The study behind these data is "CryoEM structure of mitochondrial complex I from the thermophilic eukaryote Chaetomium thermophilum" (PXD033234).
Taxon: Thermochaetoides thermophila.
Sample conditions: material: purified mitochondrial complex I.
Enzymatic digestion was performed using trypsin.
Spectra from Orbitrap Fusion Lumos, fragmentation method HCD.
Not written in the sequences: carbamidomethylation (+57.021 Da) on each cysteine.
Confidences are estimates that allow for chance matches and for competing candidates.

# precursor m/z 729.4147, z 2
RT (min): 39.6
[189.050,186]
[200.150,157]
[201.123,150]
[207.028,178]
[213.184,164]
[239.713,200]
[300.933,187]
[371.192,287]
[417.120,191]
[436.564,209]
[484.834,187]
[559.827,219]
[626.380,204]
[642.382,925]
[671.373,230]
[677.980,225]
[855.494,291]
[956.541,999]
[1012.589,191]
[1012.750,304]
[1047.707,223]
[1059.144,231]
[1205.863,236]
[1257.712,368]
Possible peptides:
1. ISSTLTNVPDGIIK [0.90]
PTMs: none
Elemental formula: C64H112N16O22
Monoisotopic mass: 1456.8137 Da
Explained intensity: 45%
Cleavages seen: 4 of 13
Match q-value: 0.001
Source protein: alpha-1,3-glucan synthase (CTHT_0020670, G0S3E0)
Position in protein: 810-823
Observed mass: 1456.815 Da
Annotated peaks: 201.123 (b2), 371.192 (b4-H2O), 642.382 (y6), 855.494 (y8), 956.541 (y9), 1257.712 (y12)